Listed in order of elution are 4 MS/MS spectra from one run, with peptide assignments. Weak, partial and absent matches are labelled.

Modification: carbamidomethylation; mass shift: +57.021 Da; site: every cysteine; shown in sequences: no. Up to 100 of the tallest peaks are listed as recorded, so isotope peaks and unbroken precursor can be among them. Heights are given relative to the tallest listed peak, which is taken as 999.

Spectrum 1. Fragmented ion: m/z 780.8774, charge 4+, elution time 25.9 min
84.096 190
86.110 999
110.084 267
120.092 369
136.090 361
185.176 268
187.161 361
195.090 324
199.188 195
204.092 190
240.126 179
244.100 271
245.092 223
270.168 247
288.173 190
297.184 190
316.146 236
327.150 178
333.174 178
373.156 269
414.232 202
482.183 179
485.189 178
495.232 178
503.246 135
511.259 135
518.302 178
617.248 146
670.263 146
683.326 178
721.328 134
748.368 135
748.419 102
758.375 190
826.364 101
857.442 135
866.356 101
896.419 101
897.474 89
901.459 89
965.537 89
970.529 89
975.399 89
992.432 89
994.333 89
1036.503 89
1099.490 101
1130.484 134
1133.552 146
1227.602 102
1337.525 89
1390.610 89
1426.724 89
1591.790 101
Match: unassigned

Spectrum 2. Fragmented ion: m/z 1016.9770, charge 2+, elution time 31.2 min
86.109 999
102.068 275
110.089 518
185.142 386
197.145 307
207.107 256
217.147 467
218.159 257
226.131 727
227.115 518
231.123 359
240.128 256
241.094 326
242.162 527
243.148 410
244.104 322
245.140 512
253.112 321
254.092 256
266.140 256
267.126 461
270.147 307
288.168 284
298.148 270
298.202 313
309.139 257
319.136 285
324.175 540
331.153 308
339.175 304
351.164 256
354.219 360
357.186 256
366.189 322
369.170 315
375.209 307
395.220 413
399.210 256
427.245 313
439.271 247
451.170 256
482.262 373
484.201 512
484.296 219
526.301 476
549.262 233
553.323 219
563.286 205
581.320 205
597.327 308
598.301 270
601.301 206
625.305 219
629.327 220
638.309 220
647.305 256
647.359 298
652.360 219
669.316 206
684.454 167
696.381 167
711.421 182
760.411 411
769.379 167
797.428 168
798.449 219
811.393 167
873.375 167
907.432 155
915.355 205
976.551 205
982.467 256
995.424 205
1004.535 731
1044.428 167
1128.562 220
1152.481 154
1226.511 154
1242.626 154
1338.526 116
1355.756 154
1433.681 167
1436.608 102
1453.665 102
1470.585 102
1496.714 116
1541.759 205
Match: unknown

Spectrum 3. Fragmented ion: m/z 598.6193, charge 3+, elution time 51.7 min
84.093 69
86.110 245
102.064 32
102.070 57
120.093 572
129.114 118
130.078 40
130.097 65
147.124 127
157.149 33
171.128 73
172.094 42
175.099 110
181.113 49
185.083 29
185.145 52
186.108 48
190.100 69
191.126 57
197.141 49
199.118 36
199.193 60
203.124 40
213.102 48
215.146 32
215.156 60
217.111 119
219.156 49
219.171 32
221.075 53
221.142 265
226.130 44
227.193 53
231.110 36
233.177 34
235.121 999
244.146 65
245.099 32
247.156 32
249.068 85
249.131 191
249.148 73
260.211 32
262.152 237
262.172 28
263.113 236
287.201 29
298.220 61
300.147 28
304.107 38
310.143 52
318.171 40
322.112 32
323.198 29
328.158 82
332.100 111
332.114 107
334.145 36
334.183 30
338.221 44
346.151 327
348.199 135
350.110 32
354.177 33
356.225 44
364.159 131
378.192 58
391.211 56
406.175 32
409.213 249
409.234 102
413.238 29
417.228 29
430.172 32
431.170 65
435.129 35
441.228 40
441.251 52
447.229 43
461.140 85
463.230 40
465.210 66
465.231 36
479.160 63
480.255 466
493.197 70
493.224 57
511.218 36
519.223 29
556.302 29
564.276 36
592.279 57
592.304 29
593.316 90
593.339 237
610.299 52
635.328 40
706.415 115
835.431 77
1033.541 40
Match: FSIPYTEYSIAPYDK (low, 45%) / other (low, 55%)
Peaks accounted for: 213.102 y3++; 593.316 y5; 348.199 b3

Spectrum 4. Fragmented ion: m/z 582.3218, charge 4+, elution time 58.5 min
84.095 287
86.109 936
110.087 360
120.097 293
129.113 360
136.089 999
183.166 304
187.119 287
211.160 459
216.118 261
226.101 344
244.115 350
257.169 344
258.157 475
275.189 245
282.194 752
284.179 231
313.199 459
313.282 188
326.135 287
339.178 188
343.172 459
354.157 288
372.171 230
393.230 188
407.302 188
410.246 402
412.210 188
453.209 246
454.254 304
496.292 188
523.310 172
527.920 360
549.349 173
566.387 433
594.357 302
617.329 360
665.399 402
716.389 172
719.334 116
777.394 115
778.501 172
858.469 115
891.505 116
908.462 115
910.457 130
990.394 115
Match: not identified

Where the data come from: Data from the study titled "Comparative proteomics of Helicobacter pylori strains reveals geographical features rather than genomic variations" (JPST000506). The sample: organism: Helicobacter pylori. Proteins were digested with trypsin.